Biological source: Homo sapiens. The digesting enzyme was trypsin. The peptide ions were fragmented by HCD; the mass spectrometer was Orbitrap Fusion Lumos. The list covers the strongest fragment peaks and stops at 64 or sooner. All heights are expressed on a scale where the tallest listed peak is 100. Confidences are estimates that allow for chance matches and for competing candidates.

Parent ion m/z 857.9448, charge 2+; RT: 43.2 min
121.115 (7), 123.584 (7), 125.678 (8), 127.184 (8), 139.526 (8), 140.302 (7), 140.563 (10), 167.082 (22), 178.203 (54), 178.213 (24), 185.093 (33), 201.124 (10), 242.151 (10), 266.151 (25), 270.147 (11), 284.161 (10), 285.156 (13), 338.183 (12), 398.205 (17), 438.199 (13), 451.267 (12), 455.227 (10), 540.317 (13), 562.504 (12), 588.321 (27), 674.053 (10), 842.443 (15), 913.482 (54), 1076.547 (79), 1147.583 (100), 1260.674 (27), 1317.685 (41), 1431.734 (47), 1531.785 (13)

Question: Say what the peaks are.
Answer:
y2 +YR 338.18
y3 +I 451.27
y6 +EYV 842.44
y7 +A 913.48
y8 +Y 1076.55
y9 +A 1147.58
y10 +L 1260.67
y11 +G 1317.69
y12 +N 1431.73
b2 +PS 185.09
b3 +V 284.16
b4 +N 398.21
b5 +G 455.23
b2-H2O 167.08
b3-H2O 266.15
b5-NH3 438.20
GLA internal 242.15
NGL internal 285.16

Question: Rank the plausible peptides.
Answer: PSVNGLAYAEYVIYR, probability 0.99